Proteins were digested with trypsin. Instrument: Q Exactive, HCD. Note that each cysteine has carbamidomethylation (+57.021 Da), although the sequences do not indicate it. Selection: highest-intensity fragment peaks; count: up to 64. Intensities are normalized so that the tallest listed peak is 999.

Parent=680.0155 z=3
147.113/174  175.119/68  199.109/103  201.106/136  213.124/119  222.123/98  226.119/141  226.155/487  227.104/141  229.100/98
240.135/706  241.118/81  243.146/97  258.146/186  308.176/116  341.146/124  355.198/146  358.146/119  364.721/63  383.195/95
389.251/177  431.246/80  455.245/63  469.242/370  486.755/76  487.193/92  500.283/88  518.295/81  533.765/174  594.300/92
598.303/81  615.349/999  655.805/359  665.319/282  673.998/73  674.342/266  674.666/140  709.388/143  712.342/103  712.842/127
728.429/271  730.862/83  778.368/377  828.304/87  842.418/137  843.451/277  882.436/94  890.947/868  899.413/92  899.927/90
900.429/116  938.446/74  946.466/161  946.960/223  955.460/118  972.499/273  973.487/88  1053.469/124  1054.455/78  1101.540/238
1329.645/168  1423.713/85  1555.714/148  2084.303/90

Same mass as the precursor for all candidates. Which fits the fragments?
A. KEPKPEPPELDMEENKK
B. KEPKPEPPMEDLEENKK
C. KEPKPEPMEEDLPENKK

The answer is C. Series b and y, matched ions: 14 for A, 14 for B and 26 for C.

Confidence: very strong
What each peak is: 147.113 (y1), 199.109 (int(EP-CO)), 201.106 (int(PM-CO)), 226.155 (int(PK)), 227.104 (int(EP)), 229.100 (int(PM)), 240.135 (b2-H2O), 241.118 (b2-NH3), 243.146 (int(NK)), 258.146 (b2), 308.176 (y5(2+)), 341.146 (int(PEN)), 355.198 (b3), 358.146 (int(EPM)), 364.721 (y6(2+)), 389.251 (y3), 469.242 (b8(2+)), 486.755 (y8(2+)), 500.283 (y4-H2O), 518.295 (y4), 533.765 (b9(2+)), 594.300 (y15(3+)), 615.349 (y5), 655.805 (b11(2+)), 665.319 (y11(2+)), 673.998 (precursor-H2O(3+)), 674.342 (precursor-NH3(3+)), 709.388 (b6), 712.342 (b12(2+)), 712.842 (b12(2+) iso1), 728.429 (y6), 778.368 (y13(2+)), 842.418 (y14(2+)), 843.451 (y7), 882.436 (y15-NH3(2+)), 890.947 (y15(2+)), 946.466 (b16(2+)), 946.960 (y16-NH3(2+)), 955.460 (y16(2+)), 972.499 (y8), 1101.540 (y9), 1329.645 (y11), 1555.714 (y13)